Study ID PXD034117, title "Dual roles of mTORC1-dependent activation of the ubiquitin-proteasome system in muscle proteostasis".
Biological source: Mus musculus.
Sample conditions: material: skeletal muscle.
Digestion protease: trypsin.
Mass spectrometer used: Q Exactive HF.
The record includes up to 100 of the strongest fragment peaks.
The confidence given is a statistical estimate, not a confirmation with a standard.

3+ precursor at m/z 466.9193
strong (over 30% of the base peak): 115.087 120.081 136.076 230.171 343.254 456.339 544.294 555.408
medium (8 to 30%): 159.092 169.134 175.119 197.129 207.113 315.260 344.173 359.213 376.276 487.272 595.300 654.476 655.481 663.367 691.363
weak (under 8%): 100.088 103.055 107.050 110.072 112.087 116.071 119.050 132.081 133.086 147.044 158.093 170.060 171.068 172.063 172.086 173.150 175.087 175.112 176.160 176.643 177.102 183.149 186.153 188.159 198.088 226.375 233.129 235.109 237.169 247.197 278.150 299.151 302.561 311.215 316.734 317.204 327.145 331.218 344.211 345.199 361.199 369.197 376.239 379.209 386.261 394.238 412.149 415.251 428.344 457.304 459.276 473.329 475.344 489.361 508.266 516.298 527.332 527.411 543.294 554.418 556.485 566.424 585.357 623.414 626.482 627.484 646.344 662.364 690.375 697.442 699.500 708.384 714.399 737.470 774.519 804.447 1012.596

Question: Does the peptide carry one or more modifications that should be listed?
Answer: Yes. Modification entry: a TMT 6/10/11-plex tag on the N-terminus.

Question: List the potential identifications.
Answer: [+229.1629]-EQGFLSFWR
Conf.: very strong
Not ruled out: none found

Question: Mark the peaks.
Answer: 175.119 (y(1)), 361.199 (y(2)), 508.266 (y(3)), 595.300 (y(4)), 708.384 (y(5)), 359.213 (b(1)), 487.272 (b(2)), 544.294 (b(3)), 691.363 (b(4)), 804.447 (b(5)), 158.093 (y(1)-17), 344.173 (y(2)-17), 690.375 (y(5)-18), 331.218 (a(1)), 459.276 (a(2)), 516.298 (a(3)), 663.367 (a(4)), 112.087 (immonium R-17), 120.081 (immonium F), 159.092 (immonium W), 230.171 (cleaved tag)

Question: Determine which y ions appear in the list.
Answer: y1, y2, y3, y4 and y5.

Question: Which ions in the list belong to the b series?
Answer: b1, b2, b3, b4 and b5.

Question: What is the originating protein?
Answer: ADP/ATP translocase 1 (Slc25a4, P48962), residues 64 to 72.